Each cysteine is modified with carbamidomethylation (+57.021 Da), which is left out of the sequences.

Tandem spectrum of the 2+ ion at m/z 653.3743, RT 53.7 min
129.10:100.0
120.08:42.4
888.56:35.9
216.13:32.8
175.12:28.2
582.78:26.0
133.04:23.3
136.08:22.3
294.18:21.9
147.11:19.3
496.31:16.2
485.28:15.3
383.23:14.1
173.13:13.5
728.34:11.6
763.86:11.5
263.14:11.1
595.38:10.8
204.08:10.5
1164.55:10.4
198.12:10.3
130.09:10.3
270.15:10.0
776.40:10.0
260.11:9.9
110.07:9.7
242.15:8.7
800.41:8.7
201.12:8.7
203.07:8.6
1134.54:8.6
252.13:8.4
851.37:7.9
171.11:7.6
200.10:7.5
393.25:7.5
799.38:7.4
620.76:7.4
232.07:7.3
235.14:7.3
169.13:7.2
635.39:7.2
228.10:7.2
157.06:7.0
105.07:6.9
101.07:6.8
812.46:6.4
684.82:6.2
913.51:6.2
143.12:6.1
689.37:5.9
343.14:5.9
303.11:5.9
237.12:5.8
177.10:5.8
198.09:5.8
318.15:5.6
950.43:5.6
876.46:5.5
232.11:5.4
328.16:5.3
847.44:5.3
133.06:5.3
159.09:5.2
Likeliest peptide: SDSKPTALLVFK, probability 0.99
Formula: C60H100N14O18 | Monoisotopic mass: 1304.7340 Da | Error: +0.0 ppm | Matched intensity: 40% | Backbone bonds with an ion: 6 of 11 | Order taken from the database: S1-D2, S3-K4, P5-L8
Peak annotations: {"120.08": "imm F", "129.10": "y1-H2O", "130.09": "y1-NH3", "147.11": "y1", "203.07": "b2", "252.13": "PTA-H2O internal", "270.15": "PTA internal", "294.18": "y2", "383.23": "PTAL internal", "393.25": "y3", "496.31": "PTALL internal", "595.38": "PTALLV internal", "800.41": "b8", "888.56": "y8", "913.51": "b9"}

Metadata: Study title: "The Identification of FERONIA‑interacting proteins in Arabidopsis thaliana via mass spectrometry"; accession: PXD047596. Biological source: Arabidopsis thaliana. The peptides come from proteins digested with trypsin. Data were collected with HCD fragmentation on Q Exactive HF-X.